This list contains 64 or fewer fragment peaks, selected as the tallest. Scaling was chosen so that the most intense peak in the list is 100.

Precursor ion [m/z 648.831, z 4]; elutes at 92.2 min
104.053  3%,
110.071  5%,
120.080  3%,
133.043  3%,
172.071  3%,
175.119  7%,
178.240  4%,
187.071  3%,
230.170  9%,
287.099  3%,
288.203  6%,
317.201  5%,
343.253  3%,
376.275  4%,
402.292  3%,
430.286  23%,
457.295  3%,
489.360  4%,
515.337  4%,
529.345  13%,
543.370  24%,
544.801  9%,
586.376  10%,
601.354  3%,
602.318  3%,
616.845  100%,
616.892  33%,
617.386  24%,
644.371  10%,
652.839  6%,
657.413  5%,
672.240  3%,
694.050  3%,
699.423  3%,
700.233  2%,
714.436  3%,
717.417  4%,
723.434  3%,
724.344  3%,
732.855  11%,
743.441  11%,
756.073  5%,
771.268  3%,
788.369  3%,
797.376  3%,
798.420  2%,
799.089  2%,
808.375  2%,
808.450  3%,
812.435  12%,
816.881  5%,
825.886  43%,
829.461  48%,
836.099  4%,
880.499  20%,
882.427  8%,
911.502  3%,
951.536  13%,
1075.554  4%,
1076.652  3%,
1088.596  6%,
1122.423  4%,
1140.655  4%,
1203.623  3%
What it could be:
1. [TMT6plex]-SLLNGDIGEC[Carbamidomethyl]TDHAHVDLQLR | 99%
Bond coverage: 19 of 20
Protein match: Cystatin kininogen-type domain-containing protein (KNG1, A0ABI7ZEX4)
Protein positions: 220-240
Species: Felis catus
Precursor neutral mass: 2591.295 Da
Residues whose order the peaks leave open: L18-Q19
Fragment matches:
ion	m/z
Imm-H	110.07
Imm-C(cam)	133.04
internal NG	172.07
y1	175.12
internal GE	187.07
tag ion	230.17
internal NGD	287.10
y2	288.20
b1	317.20
a2	402.29
b2	430.29
y4	529.35
b3	543.37
y9++	544.80
y10++	602.32
y5	644.37
y11++	652.84
b4	657.41
b5	714.44
y12-NH3++	724.34
y12++	732.86
y6	743.44
y13-H2O++	788.37
y13++	797.38
b6-NH3	812.44
y14-H2O++	816.88
y14++	825.89
b6	829.46
y7	880.50
y15++	882.43
y8	951.54
y9	1088.60
y10	1203.62

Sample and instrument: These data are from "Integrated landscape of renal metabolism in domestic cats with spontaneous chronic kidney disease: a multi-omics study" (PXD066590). Taxon: Felis catus. Proteins were proteolysed with trypsin. The mass spectrometer was Orbitrap Fusion Lumos.